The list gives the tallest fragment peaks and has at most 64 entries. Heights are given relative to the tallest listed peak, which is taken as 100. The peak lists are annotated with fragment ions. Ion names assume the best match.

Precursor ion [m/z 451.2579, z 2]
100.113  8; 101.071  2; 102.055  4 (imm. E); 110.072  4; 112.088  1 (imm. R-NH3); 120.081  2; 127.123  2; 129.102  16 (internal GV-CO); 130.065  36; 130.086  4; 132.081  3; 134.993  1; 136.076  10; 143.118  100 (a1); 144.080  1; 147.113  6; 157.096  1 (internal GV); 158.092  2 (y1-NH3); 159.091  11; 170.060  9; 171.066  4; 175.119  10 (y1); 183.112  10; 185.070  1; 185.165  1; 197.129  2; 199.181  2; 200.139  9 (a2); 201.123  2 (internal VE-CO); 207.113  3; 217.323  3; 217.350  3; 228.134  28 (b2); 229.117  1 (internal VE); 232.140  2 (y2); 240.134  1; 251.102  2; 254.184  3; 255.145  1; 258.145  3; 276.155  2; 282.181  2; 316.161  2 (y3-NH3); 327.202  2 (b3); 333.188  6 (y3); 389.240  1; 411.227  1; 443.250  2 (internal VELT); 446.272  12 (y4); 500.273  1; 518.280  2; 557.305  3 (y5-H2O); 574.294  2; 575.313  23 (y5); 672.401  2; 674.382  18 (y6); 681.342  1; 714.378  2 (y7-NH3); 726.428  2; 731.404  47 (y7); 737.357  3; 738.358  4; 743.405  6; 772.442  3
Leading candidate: (+57.02)-IGVELTGR
Estimated probability: 85%
Not ruled out: other, probability 15%
PTMs: carbamidomethylation on the N-terminus; Precursor mass error: -1.8 ppm; Explained intensity: 63%; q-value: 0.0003; Stretches of unproven order: none

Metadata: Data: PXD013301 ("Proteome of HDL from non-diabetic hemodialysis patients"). Sample from Homo sapiens. The sample: material: HDL from plasma; clinical group: hemodialysis, non-diabetic. Proteins were proteolysed with trypsin. Mass spectrometer: Q Exactive.